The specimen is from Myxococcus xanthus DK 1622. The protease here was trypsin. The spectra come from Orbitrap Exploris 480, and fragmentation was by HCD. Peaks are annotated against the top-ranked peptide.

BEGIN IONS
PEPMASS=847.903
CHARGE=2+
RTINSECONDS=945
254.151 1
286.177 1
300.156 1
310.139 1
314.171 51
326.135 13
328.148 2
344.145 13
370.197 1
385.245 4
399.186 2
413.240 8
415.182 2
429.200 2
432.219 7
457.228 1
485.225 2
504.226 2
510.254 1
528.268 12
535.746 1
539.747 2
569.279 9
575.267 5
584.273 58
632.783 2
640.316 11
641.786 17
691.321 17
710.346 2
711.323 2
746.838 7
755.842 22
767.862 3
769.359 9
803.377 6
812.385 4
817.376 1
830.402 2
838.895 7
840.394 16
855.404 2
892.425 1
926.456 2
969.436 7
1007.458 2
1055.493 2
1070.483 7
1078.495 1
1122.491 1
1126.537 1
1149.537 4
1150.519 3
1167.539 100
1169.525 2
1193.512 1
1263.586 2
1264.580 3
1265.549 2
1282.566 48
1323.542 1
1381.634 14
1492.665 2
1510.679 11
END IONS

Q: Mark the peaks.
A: y4+ 432.219 | y5+ 569.279 | y6+ 640.316 | y7+ 769.359 | y8+ 840.394 | y9+ 969.436 | y9++ 485.225 | y10+ 1070.483 | y10++ 535.746 | y11+ 1167.539 | y11++ 584.273 | y12+ 1282.566 | y12++ 641.786 | y13+ 1381.634 | y13++ 691.321 | y14+ 1510.679 | y14++ 755.842 | y15++ 812.385 | b3+ 314.171 | b4+ 413.240 | b5+ 528.268 | b8+ 855.404 | b10+ 1055.493 | b12+ 1263.586 | b13++ 710.346 | b14++ 767.862 | b15++ 803.377 | y11-H2O+ 1149.537 | y11-NH3+ 1150.519 | y11-H2O++ 575.267 | y12-NH3+ 1265.549 | y12-H2O++ 632.783 | y14-H2O+ 1492.665 | y14-H2O++ 746.838 | b5-H2O+ 510.254 | a3+ 286.177 | a4+ 385.245 | prec-H2O++ 838.895 | int PTE-H2O 310.139 | int EVD-H2O 326.135 | int PTE 328.148 | int EVD 344.145 | int PTEA 399.186 | int IEVD 457.228

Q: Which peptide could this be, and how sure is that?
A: AIEVDPTEAEAHRDAA (secure)

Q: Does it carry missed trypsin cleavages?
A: Number missed: 1, directly after R13.

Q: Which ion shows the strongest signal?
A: The ion y11+ gives the peak at m/z 1167.539; it corresponds to the last 11 residues (PTEAEAHRDAA), charge 1+.

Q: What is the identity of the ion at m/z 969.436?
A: The ion y9+ gives the peak at m/z 969.436; it corresponds to the last 9 residues (EAEAHRDAA), charge 1+.

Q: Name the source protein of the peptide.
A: Tetratricopeptide repeat protein (MXAN_3218, Q1D7F6), residues 65 to 80.